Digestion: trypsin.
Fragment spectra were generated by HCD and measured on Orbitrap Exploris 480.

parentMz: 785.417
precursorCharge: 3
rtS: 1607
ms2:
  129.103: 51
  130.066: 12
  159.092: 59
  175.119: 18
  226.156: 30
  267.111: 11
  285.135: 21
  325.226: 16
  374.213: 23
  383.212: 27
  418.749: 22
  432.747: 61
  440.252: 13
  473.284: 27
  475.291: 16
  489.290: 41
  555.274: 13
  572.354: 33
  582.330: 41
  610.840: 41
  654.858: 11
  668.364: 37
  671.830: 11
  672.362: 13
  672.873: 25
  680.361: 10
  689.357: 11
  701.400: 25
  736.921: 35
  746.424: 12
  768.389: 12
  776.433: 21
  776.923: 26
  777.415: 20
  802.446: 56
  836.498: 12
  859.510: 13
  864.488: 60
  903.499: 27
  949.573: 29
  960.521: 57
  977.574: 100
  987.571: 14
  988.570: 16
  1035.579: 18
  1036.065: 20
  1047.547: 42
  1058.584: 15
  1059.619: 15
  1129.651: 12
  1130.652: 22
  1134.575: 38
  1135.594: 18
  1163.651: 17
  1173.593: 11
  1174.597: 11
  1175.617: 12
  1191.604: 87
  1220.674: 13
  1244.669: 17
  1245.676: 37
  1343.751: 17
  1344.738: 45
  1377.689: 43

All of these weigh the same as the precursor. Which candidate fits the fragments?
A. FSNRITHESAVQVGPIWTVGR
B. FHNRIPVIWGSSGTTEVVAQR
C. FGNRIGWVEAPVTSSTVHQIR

Which one? B, FHNRIPVIWGSSGTTEVVAQR.

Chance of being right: 0.99
Peak labels: [(977.574, "b8"), (1191.604, "y12"), (432.747, "b7 2+"), (864.488, "b7"), (159.092, "W immonium"), (960.521, "y9"), (802.446, "y7"), (1377.689, "y13"), (1047.547, "y10"), (489.290, "b8 2+"), (610.840, "b10 2+"), (582.330, "b9 2+"), (1134.575, "y11"), (668.364, "b5"), (572.354, "y5"), (949.573, "a8"), (473.284, "y4"), (383.212, "b6 2+"), (903.499, "y8"), (701.400, "y6"), (374.213, "y3"), (285.135, "b2"), (175.119, "y1"), (1163.651, "b9"), (1220.674, "b10"), (555.274, "b4"), (836.498, "a7"), (768.389, "b14-NH3 2+"), (689.357, "b12-NH3 2+"), (1174.597, "y12-H2O isotope"), (1173.593, "y12-H2O")]